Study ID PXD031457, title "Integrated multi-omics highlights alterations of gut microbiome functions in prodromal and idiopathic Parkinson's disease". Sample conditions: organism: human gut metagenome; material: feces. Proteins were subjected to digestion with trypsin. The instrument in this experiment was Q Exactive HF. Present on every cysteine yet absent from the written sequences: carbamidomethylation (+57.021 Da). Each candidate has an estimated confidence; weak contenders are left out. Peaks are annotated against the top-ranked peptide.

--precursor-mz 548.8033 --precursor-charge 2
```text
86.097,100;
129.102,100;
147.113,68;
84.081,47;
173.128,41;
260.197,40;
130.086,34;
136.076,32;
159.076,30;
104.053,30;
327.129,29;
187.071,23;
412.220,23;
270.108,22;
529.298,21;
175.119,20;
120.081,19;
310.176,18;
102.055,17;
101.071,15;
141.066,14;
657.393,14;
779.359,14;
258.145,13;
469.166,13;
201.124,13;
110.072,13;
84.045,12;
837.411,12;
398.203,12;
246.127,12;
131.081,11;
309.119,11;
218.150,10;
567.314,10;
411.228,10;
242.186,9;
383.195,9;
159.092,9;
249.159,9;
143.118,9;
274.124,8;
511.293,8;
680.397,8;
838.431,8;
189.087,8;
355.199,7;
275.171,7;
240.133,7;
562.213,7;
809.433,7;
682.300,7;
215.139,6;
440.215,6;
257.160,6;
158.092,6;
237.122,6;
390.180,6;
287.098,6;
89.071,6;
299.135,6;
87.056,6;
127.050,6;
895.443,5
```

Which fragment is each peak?
y1+ +K 147.113
y2+ +L 260.197
y5+ +PGD 529.298
y6+ +K 657.393
b3+ +(-17.03)-QGT 270.108
b4+ +G 327.129
b5+ +I 440.215
b9+ 837.411
y1-H2O+ 129.102
y1-NH3+ 130.086
y2-H2O+ 242.186
b4-H2O+ 309.119
a1+ 84.045
a2+ 141.066
a4+ 299.135
a5+ 412.220
int. PGDL 383.195
int. KPGD 398.203
Imm-K-NH3 84.081
Imm-L/I 86.097
Imm-Q 101.071

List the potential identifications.
(-17.03)-QGTGIKPGDLK
P(correct): 99%

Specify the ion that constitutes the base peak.
Peak at m/z 86.097, assigned Imm-L/I: the immonium ion of leucine or isoleucine.

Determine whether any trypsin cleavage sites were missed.
Count: 0.

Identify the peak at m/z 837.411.
What appears at m/z 837.411 is b9+, namely the first 9 residues (QGTGIKPGD), charge 1+.

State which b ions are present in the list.
b3, b4, b5 and b9.